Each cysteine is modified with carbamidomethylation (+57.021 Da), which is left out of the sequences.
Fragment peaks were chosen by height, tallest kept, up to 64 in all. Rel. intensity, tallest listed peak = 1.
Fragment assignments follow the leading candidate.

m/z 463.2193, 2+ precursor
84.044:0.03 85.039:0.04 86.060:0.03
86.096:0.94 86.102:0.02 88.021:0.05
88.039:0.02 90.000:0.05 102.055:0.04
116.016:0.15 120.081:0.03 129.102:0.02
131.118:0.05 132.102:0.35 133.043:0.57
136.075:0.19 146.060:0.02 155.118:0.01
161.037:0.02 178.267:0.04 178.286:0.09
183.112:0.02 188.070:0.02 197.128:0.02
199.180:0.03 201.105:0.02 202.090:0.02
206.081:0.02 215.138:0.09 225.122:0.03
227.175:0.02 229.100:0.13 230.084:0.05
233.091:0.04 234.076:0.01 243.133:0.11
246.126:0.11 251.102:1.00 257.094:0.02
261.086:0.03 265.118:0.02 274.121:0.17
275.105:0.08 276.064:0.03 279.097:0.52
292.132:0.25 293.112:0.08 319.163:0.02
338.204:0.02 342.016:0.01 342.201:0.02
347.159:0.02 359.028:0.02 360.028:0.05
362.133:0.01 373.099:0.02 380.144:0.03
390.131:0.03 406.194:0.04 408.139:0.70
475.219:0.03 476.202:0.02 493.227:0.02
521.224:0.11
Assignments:
ion	m/z
y1	132.10
y2	292.13
b2	279.10
b3	408.14
b4	521.22
y2-H2O	274.12
b2-H2O	261.09
b3-H2O	390.13
a1	88.04
a2	251.10
a3	380.14
a4	493.23
int. LL-CO	199.18
int. EL-CO	215.14
int. EL-H2O	225.12
int. LL	227.18
int. EL	243.13
int. YE-CO	265.12
int. YE	293.11
int. YEL	406.19
Imm-E-H2O	84.04
Imm-L/I	86.10
Imm-E	102.06
Imm-C(cam)	133.04
Imm-Y	136.08
First choice: DYELLCL, probable
Mods: only the fixed ones
Mass error: -2.4 ppm
Cleavages seen: 5 of 6
Residues whose order the peaks leave open: D1-Y2

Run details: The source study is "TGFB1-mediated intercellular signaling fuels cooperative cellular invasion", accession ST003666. The sample originates from Homo sapiens. The study asks how leader and follower cell subpopulations, isolated from a collectively invading cancer cell population by image-guided selection (SaGA), communicate during cooperative invasion. Conditioned media from the two subpopulations were compared by label-free proteomics to define differences in their secreted proteins. Recorded for this sample: material: conditioned medium; strain: follower subpopulation. Proteins were subjected to digestion with trypsin. Tandem mass spectra were obtained on Thermo Orbitrap Fusion Lumos Tribrid by means of HCD fragmentation.